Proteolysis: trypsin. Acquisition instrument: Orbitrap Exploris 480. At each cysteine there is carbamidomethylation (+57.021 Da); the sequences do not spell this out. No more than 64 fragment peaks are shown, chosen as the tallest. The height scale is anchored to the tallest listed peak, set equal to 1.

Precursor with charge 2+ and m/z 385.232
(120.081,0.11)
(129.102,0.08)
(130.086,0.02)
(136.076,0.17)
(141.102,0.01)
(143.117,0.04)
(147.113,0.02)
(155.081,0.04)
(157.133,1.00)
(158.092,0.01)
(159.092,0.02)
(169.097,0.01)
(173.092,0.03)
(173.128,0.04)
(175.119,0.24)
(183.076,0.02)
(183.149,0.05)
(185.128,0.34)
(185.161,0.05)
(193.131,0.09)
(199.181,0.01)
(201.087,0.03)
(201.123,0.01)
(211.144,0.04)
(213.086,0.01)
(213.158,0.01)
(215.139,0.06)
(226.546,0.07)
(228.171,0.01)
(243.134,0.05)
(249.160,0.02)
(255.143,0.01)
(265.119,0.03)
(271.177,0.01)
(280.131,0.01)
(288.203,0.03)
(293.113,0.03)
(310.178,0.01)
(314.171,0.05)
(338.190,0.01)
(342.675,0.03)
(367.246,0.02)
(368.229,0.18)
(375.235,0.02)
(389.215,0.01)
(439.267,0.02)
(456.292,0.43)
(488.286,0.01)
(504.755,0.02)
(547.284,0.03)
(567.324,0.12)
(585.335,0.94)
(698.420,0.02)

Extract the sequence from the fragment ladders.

Precursor m/z = 385.232, charge = 2+, neutral mass = 768.449 Da.

y ions in order from the C-terminus, measured from water plus a proton (19.018):
y1 175.119: +156.101 = R
y2 288.203: +113.084 = L/I
y4 456.292: +168.089 = possibly A + P
y5 585.335: +129.043 = E
y6 698.420: +113.085 = L/I
Intact peptide (MH+) less the final y ion: 71.04 = A

b series read N-terminus first; origin at a proton (1.007):
b2 185.128: +184.121 = possibly A + L/I
b3 314.171: +129.043 = E

Partial sequence: ALE<gap 168.089>LR. Any L could be I.

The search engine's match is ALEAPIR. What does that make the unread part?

Gap 168.089 -> AP (168.090)
Whole peptide: calculated 768.449 Da, measured 768.449.

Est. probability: 0.98
Peak annotations:
175.119,y1
288.203,y2
456.292,y4
585.335,y5
698.420,y6
185.128,b2
314.171,b3
158.092,y1-NH3
271.177,y2-NH3
367.246,y3-H2O
368.229,y3-NH3
439.267,y4-NH3
567.324,y5-H2O
157.133,a2
141.102,int(AP-CO)
169.097,int(AP)
173.092,int(EA-CO)
183.076,int(EA-H2O)
183.149,int(PI-CO)
201.087,int(EA)
211.144,int(PI)
215.139,int(LE-CO)
243.134,int(LE)